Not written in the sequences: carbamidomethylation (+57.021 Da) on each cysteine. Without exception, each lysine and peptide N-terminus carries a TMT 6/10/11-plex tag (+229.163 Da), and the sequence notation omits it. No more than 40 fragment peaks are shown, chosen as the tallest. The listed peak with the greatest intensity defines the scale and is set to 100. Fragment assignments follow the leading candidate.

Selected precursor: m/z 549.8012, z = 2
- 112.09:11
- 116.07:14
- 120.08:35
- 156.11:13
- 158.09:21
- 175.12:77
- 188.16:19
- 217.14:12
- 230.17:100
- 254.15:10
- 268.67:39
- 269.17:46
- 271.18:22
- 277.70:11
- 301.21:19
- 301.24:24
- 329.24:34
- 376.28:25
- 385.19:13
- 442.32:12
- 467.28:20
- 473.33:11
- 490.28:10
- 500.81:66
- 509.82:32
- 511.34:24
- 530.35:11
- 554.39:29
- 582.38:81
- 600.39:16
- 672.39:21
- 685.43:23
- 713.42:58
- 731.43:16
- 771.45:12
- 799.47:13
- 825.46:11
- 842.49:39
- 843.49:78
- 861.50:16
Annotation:
| m/z | ion |
|---|---|
| 175.12 | y1 +R |
| 490.28 | y4 +AMI |
| 329.24 | b1 +V |
| 442.32 | b2 +L |
| 158.09 | y1-NH3 |
| 271.18 | y2-NH3 |
| 672.39 | y6-H3PO4 |
| 511.34 | b3-H3PO4 |
| 582.38 | b4-H3PO4 |
| 713.42 | b5-H3PO4 |
| 301.24 | a1 |
| 500.81 | p-H3PO4++ |
| 112.09 | Imm-R-NH3 |
| 230.17 | cleaved tag |
Shortlist:
- VLS(ph)AMIR, 0.99
Mods: phosphorylation on S3; Chemical formula: C42[13C]4H85N11[15N]O14PS; Source protein: 5-hydroxymethyl-dUMP N-hydrolase (DNPH1, O43598)

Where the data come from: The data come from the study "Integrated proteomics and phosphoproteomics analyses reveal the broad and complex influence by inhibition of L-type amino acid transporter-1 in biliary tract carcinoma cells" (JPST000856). The sample derives from Homo sapiens. The sample: strain: KKU-213; material: biliary tract cancer cells; extract: IMAC phosphopeptide enrichment. Proteolytic enzyme: trypsin. Source instrument: Q Exactive.